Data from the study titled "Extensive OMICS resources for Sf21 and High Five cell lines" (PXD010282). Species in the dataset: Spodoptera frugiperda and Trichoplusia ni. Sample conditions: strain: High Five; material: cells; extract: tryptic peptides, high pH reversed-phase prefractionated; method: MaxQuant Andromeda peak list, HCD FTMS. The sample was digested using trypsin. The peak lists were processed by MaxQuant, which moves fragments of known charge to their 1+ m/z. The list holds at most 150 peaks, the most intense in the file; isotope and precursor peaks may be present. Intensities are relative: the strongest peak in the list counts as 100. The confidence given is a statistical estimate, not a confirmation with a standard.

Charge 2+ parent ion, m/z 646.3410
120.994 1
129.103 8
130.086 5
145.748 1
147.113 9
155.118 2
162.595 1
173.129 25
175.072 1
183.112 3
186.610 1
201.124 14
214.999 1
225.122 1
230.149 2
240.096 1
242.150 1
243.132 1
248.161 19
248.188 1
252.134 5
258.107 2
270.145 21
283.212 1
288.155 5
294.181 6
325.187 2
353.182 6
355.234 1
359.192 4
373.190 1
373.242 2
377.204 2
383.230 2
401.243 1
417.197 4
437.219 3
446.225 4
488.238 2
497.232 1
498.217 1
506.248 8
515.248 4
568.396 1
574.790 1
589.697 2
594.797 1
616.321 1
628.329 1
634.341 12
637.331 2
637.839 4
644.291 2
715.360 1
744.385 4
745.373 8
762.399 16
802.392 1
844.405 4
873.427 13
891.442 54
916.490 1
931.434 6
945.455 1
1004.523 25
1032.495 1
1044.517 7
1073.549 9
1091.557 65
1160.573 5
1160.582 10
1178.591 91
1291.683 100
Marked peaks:
y1 +K: 147.113
y2 +T: 248.161
y3 +E: 377.204
y4 +E: 506.248
y5 +K: 634.341
y6 +Q: 762.399
y7 +E: 891.442
y7++: 446.225
y8 +I: 1004.523
y9 +S: 1091.557
y10 +S: 1178.591
b2 +IS: 201.124
b3 +S: 288.155
b4 +I: 401.243
b9: 1044.517
y1-H2O: 129.103
y1-NH3: 130.086
y2-H2O: 230.149
y3-H2O: 359.192
y4-H2O: 488.238
y6-H2O: 744.385
y6-NH3: 745.373
y6-NH3++: 373.190
y7-H2O: 873.427
y7-H2O++: 437.219
y9-H2O: 1073.549
y10-H2O: 1160.582
b2-H2O: 183.112
b3-H2O: 270.145
b4-H2O: 383.230
a2: 173.129
a4: 373.242
prec-H2O++: 637.331
prec: 1291.683
int(SS): 175.072
int(IE-H2O): 225.122
int(EQ-H2O): 240.096
int(IE): 243.132
int(EQ): 258.107
int(SSIE): 417.197
int(EQKE): 515.248
Peptide: ISSIEQKEETK
Certainty: 0.99
Calculated monoisotopic mass: 1290.6667 Da | Matched intensity: 90% | Termini: one end was not made by the enzyme